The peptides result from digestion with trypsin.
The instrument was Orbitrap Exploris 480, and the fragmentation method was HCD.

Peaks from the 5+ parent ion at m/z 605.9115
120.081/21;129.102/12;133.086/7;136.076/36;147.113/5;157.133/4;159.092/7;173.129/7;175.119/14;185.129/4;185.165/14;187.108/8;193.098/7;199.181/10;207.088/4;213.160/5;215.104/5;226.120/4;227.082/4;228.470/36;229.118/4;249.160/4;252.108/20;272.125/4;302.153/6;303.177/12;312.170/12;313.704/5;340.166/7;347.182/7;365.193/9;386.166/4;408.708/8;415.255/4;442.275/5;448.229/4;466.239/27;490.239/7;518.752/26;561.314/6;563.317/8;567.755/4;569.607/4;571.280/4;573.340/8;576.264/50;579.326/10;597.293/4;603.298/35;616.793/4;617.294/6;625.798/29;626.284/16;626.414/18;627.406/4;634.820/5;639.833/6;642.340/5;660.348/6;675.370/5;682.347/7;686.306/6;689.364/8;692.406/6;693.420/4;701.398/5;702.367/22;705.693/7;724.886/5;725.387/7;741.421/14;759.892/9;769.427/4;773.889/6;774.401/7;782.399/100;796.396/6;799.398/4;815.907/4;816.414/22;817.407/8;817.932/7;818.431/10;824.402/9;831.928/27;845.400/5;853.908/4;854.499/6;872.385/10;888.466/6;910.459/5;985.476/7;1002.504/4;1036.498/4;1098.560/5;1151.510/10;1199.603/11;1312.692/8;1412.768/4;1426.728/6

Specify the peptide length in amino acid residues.
Residue count: 26.

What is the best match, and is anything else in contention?
HNITLLWDREVADVLVDGYNVHYGAR (confident, 99%)

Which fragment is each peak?
136.076 = immonium Y, 159.092 = immonium W, 175.119 = y1, 185.165 = internal-VL-CO, 187.108 = internal-DV-CO, 213.160 = internal-VL, 215.104 = internal-DV, 229.118 = internal-EV, 252.108 = b2, 272.125 = internal-VDG, 302.153 = y5^2, 303.177 = y3, 347.182 = b3-H2O, 365.193 = b3, 408.708 = y7^2, 448.229 = b4-H2O, 466.239 = b4, 490.239 = y8^2, 518.752 = y9^2, 561.314 = b5-H2O, 567.755 = y10-NH3^2, 576.264 = y10^2, 579.326 = b5, 603.298 = y5, 616.793 = y11-H2O^2, 617.294 = y11-NH3^2, 625.798 = y11^2, 639.833 = b10^2, 682.347 = y12^2, 689.364 = b11^2, 692.406 = b6, 702.367 = y6, 724.886 = b12^2, 725.387 = b12^2 M+1, 773.889 = b13-NH3^2, 782.399 = b13^2, 815.907 = y15-H2O^2, 816.414 = y7, 831.928 = b14^2, 888.466 = b15^2, 1036.498 = y9, 1151.510 = y10

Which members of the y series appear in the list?
y1, y3, y5, y6, y7, y8, y9, y10, y11 and y12.

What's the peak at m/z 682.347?
m/z 682.347 is assigned as y12^2, that is, the last 12 residues (LVDGYNVHYGAR), charge 2+.

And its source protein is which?
Mitochondrial disaggregase (CLPB, Q9H078), residues 595 to 620.